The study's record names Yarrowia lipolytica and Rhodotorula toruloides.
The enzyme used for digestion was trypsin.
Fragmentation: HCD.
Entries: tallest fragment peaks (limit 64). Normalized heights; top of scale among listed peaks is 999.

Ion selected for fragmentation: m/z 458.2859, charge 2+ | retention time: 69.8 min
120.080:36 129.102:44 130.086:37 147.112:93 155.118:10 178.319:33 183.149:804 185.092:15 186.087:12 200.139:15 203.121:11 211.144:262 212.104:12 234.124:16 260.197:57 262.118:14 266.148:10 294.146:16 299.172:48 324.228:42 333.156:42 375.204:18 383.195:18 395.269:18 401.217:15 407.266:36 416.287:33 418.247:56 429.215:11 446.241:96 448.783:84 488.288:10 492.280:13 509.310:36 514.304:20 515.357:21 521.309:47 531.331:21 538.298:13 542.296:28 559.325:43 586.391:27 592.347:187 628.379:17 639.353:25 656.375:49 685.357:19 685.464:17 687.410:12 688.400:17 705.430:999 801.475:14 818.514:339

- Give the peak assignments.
  147.112 → y1 +K
260.197 → y2 +L
407.266 → y3 +F
521.309 → y4 +N
592.347 → y5 +A
705.430 → y6 +L
818.514 → y7 +I
211.144 → b2 +PI
324.228 → b3 +L
395.269 → b4 +A
509.310 → b5 +N
656.375 → b6 +F
129.102 → y1-H2O
130.086 → y1-NH3
688.400 → y6-NH3
492.280 → b5-NH3
639.353 → b6-NH3
183.149 → a2
628.379 → a6
186.087 → internal AN
234.124 → internal NF-CO
262.118 → internal NF
299.172 → internal LAN
333.156 → internal ANF
375.204 → internal NFL
446.241 → internal LANF
120.080 → immonium F

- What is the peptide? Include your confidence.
  PILANFLK
Confidence: 0.99
Lower-ranked matches: none close

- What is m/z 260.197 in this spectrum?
  mz=260.197; ion=y2; description=the last 2 residues (LK), charge 1+

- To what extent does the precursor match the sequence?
  Calc. m/z 458.2867, error -1.8 ppm.

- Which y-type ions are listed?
  y1, y2, y3, y4, y5, y6 and y7.

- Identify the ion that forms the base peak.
  The peak at m/z 705.430 is y6: the last 6 residues (LANFLK), charge 1+.